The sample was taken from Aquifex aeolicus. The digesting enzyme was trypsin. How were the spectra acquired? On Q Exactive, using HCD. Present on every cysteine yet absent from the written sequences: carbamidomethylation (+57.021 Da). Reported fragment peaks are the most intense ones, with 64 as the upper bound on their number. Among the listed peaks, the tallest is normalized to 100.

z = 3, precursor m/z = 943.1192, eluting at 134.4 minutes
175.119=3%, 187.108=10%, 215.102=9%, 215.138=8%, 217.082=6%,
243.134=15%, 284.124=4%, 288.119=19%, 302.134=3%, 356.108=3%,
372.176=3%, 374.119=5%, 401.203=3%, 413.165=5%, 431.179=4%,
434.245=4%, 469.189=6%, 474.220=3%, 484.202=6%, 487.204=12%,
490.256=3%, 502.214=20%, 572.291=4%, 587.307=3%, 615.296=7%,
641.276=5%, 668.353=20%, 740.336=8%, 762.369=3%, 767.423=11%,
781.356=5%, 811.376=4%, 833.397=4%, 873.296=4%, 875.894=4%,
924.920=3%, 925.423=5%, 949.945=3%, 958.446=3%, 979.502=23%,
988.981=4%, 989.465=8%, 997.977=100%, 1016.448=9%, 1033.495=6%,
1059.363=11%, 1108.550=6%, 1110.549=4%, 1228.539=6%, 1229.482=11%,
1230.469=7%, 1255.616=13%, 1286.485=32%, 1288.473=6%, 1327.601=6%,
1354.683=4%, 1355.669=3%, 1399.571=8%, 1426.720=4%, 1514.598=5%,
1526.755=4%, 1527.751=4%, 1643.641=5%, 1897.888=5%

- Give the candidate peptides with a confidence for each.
  DVSEAIFAPPNCTAVFEPDVPHMGVK
Assignment confidence: high

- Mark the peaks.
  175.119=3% [?], 187.108=10% [a2+], 215.102=9% [b2+], 215.138=8% [?], 217.082=6% [SE internal],
243.134=15% [?], 284.124=4% [b3-H2O+], 288.119=19% [SEA internal], 302.134=3% [b3+], 356.108=3% [?],
372.176=3% [?], 374.119=5% [?], 401.203=3% [SEAI internal], 413.165=5% [b4-H2O+], 431.179=4% [b4+],
434.245=4% [y4+], 469.189=6% [PPNC internal], 474.220=3% [a5+], 484.202=6% [b5-H2O+], 487.204=12% [?],
490.256=3% [y9++], 502.214=20% [b5+], 572.291=4% [?], 587.307=3% [a6+], 615.296=7% [b6+],
641.276=5% [?], 668.353=20% [y6+], 740.336=8% [?], 762.369=3% [b7+], 767.423=11% [y7+],
781.356=5% [?], 811.376=4% [?], 833.397=4% [b8+], 873.296=4% [?], 875.894=4% [?],
924.920=3% [?], 925.423=5% [?], 949.945=3% [?], 958.446=3% [?], 979.502=23% [y9+],
988.981=4% [y18-H2O++], 989.465=8% [y18-NH3++], 997.977=100% [y18++], 1016.448=9% [?], 1033.495=6% [y19++],
1059.363=11% [?], 1108.550=6% [y10+], 1110.549=4% [?], 1228.539=6% [?], 1229.482=11% [?],
1230.469=7% [?], 1255.616=13% [y11+], 1286.485=32% [?], 1288.473=6% [?], 1327.601=6% [?],
1354.683=4% [y12+], 1355.669=3% [?], 1399.571=8% [?], 1426.720=4% [?], 1514.598=5% [?],
1526.755=4% [y14+], 1527.751=4% [y14+ M+1], 1643.641=5% [?], 1897.888=5% [y17+]

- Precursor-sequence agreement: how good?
  The m/z should be 943.1192 in theory, so the error is 0.0 ppm.

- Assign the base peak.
  The peak at m/z 997.977 comes from y18++, that is, the last 18 residues (PPNCTAVFEPDVPHMGVK), charge 2+.

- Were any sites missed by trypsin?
  No site was missed.

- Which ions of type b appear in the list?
  b2, b3, b4, b5, b6, b7 and b8.